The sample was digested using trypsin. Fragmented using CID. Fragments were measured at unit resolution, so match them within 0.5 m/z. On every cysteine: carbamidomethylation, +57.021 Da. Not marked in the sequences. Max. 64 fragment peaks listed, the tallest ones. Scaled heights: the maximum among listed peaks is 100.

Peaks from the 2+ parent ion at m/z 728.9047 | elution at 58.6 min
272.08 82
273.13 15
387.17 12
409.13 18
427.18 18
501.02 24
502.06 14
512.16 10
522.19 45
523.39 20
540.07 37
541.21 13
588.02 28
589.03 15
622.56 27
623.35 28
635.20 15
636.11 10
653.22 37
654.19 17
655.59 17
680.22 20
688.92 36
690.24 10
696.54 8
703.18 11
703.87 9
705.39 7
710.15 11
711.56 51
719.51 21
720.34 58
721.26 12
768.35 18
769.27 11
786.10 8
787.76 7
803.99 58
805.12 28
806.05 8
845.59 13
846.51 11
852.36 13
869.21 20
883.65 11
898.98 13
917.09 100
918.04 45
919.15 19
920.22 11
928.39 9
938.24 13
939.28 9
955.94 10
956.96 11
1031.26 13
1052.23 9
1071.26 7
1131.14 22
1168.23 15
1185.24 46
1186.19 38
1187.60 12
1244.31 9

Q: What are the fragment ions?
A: 272.08 (y(2) +PR), 501.02 (y(4) +ND), 588.02 (y(5) +S), 688.92 (y(6) +T), 803.99 (y(7) +D), 917.09 (y(8) +L), 1131.14 (y(10) +TI), 1244.31 (y(11) +I), 622.56 (y(11)^2+), 427.18 (b(4)), 540.07 (b(5) +I), 653.22 (b(6) +L), 768.35 (b(7) +D), 869.21 (b(8) +T), 1185.24 (b(11) +SND), 786.10 (y(7)-18), 409.13 (b(4)-18), 522.19 (b(5)-18), 635.20 (b(6)-18), 938.24 (b(9)-18), 1052.23 (b(10)-18), 1168.23 (b(11)-17), 512.16 (a(5)), 719.51 (precursor-18^2+), 541.21 (b(5) M+1), 654.19 (b(6) M+1), 769.27 (b(7) M+1), 805.12 (y(7) M+1), 918.04 (y(8) M+1), 939.28 (b(9)-18 M+1), 1186.19 (b(11) M+1)

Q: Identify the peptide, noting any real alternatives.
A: VLITILDTSNDPR
ID confidence: firm
Also possible: nothing close

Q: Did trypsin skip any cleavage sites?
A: There are none.

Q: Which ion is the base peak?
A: The m/z 917.09 peak is y(8), meaning the last 8 residues (LDTSNDPR), charge 1+.

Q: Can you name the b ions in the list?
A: b4, b5, b6, b7, b8 and b11.